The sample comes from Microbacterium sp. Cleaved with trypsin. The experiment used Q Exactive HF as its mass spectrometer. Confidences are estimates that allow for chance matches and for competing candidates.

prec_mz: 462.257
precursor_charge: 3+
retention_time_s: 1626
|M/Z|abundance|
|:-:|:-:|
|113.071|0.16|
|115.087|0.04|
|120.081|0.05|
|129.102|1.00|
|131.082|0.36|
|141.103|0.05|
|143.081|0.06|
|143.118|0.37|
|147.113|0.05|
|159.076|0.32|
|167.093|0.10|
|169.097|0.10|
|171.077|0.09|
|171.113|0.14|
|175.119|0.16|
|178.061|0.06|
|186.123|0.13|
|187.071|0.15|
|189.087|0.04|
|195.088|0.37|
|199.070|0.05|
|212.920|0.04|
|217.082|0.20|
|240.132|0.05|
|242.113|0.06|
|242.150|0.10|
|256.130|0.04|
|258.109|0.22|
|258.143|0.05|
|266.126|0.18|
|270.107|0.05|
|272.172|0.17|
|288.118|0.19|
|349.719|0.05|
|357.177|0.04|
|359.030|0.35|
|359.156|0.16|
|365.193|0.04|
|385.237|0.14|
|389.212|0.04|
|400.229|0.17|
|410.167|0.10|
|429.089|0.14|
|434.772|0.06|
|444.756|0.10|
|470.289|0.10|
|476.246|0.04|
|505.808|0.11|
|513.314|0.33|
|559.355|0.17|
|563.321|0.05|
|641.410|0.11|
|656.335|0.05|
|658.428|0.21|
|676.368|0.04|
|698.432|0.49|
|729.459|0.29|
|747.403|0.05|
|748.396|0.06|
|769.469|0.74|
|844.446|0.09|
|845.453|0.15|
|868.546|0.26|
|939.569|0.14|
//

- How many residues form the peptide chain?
  The peptide is 14 residues long.

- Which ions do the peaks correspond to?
  a2 131.082, b2 159.076, y1 175.119, b3-H2O 242.113, internal AAV 242.150, internal DAA 258.109, internal TDA-H2O 270.107, y2 272.172, internal TDA 288.118, y6++ 349.719, internal DAAV 357.177, internal TDAA 359.156, y7++ 385.237, y3 400.229, y8++ 434.772, y9++ 470.289, y10++ 505.808, y4 513.314, y11++ 563.321, y5 641.410, y6 698.432, y7 769.469, y9 939.569

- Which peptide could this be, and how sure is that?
  ASTDAAVAGKIQPR [99%]

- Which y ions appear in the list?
  y1, y2, y3, y4, y5, y6, y7, y8, y9, y10 and y11.

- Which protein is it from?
  50S ribosomal protein L5 (rplE, A0ACD4B3S2, Microbacterium maritypicum), residues 2 to 15.